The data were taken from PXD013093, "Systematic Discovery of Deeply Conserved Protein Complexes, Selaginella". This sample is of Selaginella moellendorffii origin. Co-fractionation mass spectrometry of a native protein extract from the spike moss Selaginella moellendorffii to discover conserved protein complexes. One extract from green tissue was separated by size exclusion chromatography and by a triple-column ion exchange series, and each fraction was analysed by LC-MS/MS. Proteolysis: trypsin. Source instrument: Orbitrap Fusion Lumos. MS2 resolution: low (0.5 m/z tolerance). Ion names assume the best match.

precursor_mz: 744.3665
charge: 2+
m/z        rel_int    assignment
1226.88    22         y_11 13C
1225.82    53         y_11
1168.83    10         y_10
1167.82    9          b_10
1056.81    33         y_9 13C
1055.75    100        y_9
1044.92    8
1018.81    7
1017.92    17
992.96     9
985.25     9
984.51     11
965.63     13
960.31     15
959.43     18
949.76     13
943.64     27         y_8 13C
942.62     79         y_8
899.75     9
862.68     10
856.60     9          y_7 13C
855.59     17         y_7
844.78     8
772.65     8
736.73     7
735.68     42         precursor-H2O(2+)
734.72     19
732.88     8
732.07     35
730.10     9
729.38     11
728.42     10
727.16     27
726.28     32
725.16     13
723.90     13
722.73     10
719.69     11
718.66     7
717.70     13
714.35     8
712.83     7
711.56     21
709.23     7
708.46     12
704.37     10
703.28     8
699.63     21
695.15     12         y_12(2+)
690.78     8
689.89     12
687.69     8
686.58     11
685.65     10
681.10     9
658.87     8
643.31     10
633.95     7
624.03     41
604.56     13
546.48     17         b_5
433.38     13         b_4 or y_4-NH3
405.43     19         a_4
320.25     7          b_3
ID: VYGILSEEFESSK, 0.99
Modifications: none
Chemical formula: C67H102N14O24
Monoisotopic mass: 1486.7191 Da
Intensity explained: 43%
Bonds covered: 7 of 12
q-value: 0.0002
Source protein: 2-oxoglutarate dehydrogenase, mitochondrial (SELMODRAFT_152569, D8S4X1)
Organism: Selaginella moellendorffii
Observed mass: 1486.718 Da